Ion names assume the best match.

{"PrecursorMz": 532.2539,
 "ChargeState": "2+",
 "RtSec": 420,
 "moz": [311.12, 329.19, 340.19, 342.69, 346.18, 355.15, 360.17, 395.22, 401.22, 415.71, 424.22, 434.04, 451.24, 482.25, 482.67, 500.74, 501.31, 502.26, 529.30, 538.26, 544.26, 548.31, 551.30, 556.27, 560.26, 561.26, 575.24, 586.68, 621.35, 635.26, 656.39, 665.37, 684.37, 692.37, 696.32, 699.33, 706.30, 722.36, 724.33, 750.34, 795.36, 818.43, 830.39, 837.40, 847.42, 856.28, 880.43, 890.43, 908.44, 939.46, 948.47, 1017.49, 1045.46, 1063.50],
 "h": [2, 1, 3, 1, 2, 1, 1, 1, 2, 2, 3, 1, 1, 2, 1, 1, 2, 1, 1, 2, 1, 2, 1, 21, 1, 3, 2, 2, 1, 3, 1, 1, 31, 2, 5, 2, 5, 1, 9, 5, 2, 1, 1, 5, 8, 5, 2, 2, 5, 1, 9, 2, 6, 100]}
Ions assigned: y3 +IAH = 340.19; y5 +SE = 556.27; y6 +K = 684.37; y6(2+) = 342.69; y7 +Y = 847.42; y7(2+) = 424.22; y8 +T = 948.47; b6 = 724.33; b7 +I = 837.40; b8 +A = 908.44; y4-18 = 451.24; y5-18 = 538.26; y7-17 = 830.39; y7-17(2+) = 415.71; b6-18 = 706.30; b8-18 = 890.43; a6 = 696.32; a8 = 880.43; p = 1063.50
First choice: DTYKSEIAH (99%)
Modified residues: none | Calculated mass: 1062.4982 Da | Mass error: -4.6 ppm | Cleavages seen: 7 of 8 | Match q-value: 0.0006 | Neutral mass: 1062.493 Da | Residues the ladder does not order: S5-E6

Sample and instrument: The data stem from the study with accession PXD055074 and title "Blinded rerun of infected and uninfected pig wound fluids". The sample originates from Sus scrofa domesticus. Experimental condition: material: wound fluid from dressing; time: 24 hours post infection (day 1); extract: endogenous peptides (30 kDa filtrate). Proteins were cut into peptides with trypsin. Data were collected on timsTOF HT.